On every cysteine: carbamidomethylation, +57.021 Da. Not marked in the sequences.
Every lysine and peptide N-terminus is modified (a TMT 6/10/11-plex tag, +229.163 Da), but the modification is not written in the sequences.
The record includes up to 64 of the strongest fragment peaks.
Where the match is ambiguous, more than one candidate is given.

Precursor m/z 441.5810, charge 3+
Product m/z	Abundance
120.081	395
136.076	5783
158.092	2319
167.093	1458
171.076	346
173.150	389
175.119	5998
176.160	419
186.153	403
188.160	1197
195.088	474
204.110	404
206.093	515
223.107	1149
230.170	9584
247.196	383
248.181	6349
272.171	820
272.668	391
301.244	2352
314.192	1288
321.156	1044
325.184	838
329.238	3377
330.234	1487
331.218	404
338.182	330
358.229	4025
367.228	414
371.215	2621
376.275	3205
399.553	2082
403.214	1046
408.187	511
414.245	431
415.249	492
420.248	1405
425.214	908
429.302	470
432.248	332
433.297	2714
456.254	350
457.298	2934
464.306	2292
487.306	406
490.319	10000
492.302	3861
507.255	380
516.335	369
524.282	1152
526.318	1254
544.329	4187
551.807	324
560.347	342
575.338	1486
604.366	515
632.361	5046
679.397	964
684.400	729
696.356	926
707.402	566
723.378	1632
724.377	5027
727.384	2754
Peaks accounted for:
  376.275 y1
  433.297 y2
  490.319 y3
  314.192 y4++
  684.400 y5
  329.238 b1
  492.302 b2
  696.356 b4
  575.338 b3-CH4SO
  632.361 b4-CH4SO
  301.244 a1
  464.306 a2
  420.248 p-CH4SO+++
  136.076 immonium Y
  230.170 whole tag
Proposed peptide: VYM[Oxidation]GHGGK [very strong, 99%]
Chemical formula: C53[13C]8H97N13[15N]2O15S
Monoisotopic mass: 1321.7218 Da
Mass error: -0.5 ppm
Explained intensity: 46%
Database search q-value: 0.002

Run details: Biological source: Homo sapiens. The protease used was trypsin. Measured on Q Exactive (HCD).